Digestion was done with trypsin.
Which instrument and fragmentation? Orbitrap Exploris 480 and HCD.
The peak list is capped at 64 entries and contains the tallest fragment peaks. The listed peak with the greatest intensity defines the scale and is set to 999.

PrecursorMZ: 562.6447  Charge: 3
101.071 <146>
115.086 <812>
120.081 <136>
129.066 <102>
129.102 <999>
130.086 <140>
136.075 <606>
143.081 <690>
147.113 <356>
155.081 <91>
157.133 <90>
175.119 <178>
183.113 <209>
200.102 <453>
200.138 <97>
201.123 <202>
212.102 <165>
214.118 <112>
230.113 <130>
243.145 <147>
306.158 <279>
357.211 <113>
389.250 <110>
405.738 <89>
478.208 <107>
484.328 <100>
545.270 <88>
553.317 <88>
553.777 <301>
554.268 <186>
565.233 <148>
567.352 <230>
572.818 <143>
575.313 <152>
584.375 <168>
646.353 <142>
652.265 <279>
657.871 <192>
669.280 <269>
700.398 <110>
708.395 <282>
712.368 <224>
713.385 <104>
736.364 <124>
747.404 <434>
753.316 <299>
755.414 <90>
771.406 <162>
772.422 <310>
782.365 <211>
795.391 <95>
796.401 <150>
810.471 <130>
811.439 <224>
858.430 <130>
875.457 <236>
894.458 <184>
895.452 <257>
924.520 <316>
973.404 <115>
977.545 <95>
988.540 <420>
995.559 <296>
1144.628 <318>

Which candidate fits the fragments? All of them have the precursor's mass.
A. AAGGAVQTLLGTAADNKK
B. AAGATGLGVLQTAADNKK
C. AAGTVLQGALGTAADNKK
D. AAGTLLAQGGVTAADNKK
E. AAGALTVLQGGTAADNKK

Candidate B: AAGATGLGVLQTAADNKK.

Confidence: near certain, 99%
Annotated peaks: immonium Q at 101.071, a2 at 115.086, y1-H2O at 129.102, y1-NH3 at 130.086, b2 at 143.081, y1 at 147.113, b3 at 200.102, int GAT-H2O at 212.102, int GAT at 230.113, y3 at 389.250, y11 2+ at 572.818, y5 at 575.313, y6 at 646.353, y13 2+ at 657.871, y14 2+ at 708.395, y7 at 747.404, y16 2+ at 772.422, y8-NH3 at 858.430, y8 at 875.457, y9 at 988.540, y11 at 1144.628